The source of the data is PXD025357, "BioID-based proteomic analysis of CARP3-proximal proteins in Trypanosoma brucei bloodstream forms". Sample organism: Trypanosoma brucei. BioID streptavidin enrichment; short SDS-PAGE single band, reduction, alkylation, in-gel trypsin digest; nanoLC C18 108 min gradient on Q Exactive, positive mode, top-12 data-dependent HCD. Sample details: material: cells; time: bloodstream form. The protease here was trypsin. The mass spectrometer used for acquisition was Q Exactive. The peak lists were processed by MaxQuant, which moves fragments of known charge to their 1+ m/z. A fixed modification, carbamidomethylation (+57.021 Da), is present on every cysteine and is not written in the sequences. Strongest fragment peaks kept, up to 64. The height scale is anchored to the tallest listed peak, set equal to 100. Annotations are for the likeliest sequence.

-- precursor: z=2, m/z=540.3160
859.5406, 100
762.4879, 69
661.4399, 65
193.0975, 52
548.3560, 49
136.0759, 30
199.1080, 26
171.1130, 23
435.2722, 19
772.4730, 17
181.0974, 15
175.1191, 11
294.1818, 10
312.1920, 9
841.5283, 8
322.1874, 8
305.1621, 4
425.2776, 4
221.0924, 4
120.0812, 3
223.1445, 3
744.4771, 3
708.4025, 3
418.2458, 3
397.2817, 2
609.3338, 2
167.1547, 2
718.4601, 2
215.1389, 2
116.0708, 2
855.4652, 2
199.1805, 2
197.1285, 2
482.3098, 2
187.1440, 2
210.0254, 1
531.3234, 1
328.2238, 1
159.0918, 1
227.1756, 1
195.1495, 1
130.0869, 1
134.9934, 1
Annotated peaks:
ion	m/z
y1	175.1191
y2	322.1874
y3	435.2722
y4	548.3560
y5	661.4399
y6	762.4879
y7	859.5406
b2	221.0924
y2-NH3	305.1621
y3-NH3	418.2458
y6-H2O	744.4771
y7-H2O	841.5283
a2	193.0975
int(PT-CO)	171.1130
int(PT-H2O)	181.0974
int(TI-CO)	187.1440
int(TI-H2O)	197.1285
int(PT)	199.1080
int(II-CO)	199.1805
int(TI)	215.1389
int(II)	227.1756
int(PTI-H2O)	294.1818
int(PTI)	312.1920
int(TII)	328.2238
int(PTII)	425.2776
immonium F	120.0812
immonium Y	136.0759
Rank 1: GYPTIILFR (very strong, 99%)
Modifications: none
Precursor error: -0.1 ppm
Matched intensity: 92%
Bonds covered: 7 of 8
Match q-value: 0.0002
Protein match: Bloodstream-specific protein 2 (BS2, P12865)
Residues: 90-98
Protein's organism: Trypanosoma brucei
Order taken from the database: G1-Y2